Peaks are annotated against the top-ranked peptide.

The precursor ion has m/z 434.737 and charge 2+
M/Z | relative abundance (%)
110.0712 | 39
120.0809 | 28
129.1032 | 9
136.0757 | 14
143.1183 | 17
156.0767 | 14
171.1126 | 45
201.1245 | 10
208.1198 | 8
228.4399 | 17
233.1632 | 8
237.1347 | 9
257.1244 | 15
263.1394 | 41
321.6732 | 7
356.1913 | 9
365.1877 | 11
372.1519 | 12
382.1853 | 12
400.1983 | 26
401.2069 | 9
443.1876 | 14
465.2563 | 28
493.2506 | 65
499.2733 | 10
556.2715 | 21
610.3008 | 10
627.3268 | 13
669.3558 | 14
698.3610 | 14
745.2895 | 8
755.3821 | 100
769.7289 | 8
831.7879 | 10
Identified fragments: 755.3821 = y7 | 171.1126 = b2 | 263.1394 = y2 | 110.0712 = Imm-H | 120.0809 = Imm-F | 400.1983 = y3 | 143.1183 = a2 | 257.1244 = int. GAQ | 698.3610 = y6 | 627.3268 = y5 | 382.1853 = y3-H2O | 499.2733 = y4 | 610.3008 = y5-NH3 | 356.1913 = int. GAQV | 237.1347 = int. VH
Match: LGAQVHPF
Confidence in the match: 99%
Mods: none
Matched intensity: 58%
Bond coverage: 6 of 7
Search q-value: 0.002
Specificity: one end was not made by the enzyme
Order not fixed by the main ion series: P7-F8

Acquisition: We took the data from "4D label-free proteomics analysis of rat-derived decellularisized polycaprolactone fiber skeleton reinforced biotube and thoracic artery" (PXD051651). The analysed material came from Rattus norvegicus. Decellularized scaffolds trypsin-digested; peptides separated on EASY-nLC 1000 nano-UHPLC, NSI ionization, analysed label-free (4D) on Orbitrap Exploris 480. The sample: material: decellularized polycaprolactone fiber reinforced biotube. The digesting enzyme was trypsin. MS2 fragmentation method: HCD.